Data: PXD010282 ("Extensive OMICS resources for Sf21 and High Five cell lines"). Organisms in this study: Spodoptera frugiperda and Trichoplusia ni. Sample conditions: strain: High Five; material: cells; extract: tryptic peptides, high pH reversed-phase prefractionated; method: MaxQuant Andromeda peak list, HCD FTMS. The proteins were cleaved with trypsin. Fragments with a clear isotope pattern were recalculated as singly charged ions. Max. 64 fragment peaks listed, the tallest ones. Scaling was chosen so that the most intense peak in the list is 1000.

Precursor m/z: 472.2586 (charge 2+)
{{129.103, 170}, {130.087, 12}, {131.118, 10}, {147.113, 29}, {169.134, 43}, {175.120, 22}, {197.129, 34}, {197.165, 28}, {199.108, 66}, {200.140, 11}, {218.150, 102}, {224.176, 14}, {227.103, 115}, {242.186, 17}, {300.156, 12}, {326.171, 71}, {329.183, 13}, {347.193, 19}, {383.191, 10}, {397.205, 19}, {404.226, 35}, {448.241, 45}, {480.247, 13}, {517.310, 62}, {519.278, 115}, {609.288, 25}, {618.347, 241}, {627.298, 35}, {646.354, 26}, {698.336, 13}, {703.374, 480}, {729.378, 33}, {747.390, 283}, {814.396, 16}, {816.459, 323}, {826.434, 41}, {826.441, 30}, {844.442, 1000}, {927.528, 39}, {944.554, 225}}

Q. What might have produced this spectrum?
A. VPEVATEAK 99%

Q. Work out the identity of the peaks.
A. {"844.442": "y8+", "747.390": "y7+", "618.347": "y6+", "129.103": "y1-H2O+", "519.278": "y5+", "227.103": "int. PE", "218.150": "y2+", "326.171": "b3+", "199.108": "int. PE-CO", "448.241": "y4+", "169.134": "a2+", "826.434": "y8-H2O+", "627.298": "int. PEVATE", "197.129": "b2+", "729.378": "y7-H2O+", "147.113": "y1+", "347.193": "y3+", "329.183": "y3-H2O+", "300.156": "int. EVA", "130.087": "y1-NH3+", "200.140": "y2-H2O+"}

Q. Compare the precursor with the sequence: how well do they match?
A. That is an error of +0.5 ppm, since the calculated m/z is 472.2584.

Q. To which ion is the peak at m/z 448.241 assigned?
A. m/z 448.241 is y4+: the last 4 residues (TEAK), charge 1+.